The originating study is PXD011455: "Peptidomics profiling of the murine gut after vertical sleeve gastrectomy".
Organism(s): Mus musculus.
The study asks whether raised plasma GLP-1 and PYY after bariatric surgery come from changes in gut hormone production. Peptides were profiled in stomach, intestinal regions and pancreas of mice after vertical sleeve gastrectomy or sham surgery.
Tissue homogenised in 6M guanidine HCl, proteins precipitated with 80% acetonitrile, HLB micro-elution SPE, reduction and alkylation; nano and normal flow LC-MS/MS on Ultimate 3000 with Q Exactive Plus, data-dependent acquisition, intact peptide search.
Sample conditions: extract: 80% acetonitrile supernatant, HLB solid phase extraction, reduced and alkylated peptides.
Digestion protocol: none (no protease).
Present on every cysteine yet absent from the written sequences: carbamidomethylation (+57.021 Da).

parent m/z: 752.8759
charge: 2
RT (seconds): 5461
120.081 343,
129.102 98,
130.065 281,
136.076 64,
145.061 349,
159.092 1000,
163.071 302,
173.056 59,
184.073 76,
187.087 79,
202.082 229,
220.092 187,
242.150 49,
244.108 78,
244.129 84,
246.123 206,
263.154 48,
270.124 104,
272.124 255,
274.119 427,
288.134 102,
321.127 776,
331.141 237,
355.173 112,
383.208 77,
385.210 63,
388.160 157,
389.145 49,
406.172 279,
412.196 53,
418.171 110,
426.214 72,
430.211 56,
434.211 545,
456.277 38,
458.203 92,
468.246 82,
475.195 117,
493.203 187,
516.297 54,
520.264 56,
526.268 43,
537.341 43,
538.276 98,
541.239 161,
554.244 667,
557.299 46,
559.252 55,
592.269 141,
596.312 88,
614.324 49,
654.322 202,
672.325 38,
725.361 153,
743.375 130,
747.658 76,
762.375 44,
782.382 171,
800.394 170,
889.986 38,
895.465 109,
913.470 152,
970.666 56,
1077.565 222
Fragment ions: 163.071 is y2+ +SG | 220.092 is y3+ +G | 406.172 is y4+ +W | 493.203 is y5+ +S | 592.269 is y6+ +V | 762.375 is y8+ +GI | 173.056 is b2+ +DG | 272.124 is b3+ +V | 458.203 is b4+ +W | 559.252 is b5+ +T | 672.325 is b6+ +L | 743.375 is b7+ +A | 800.394 is b8+ +G | 913.470 is b9+ +I | 202.082 is y3-H2O+ | 388.160 is y4-H2O+ | 475.195 is y5-H2O+ | 541.239 is b5-H2O+ | 654.322 is b6-H2O+ | 725.361 is b7-H2O+ | 782.382 is b8-H2O+ | 895.465 is b9-H2O+ | 145.061 is a2+ | 244.129 is a3+ | 430.211 is a4+ | 242.150 is int. LAG | 244.108 is int. WG | 246.123 is int. SW-CO | 270.124 is int. WT-H2O | 274.119 is int. SW | 288.134 is int. WT | 331.141 is int. SWG | 418.171 is int. SWGS | 159.092 is immonium W
Putative IDs:
1) DGVWTLAGIVSWGSG (confidence 0.99)
Formula: C69H101N17O21; Calculated monoisotopic mass: 1503.7358 Da; Precursor mass error: +1.0 ppm; Explained intensity: 59%; Bond coverage: 12 of 14; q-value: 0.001; Source protein: Chymotrypsinogen B (Ctrb1, Q9CR35); Observed mass: 1503.737 Da; Order taken from the database: D1-G2, S14-G15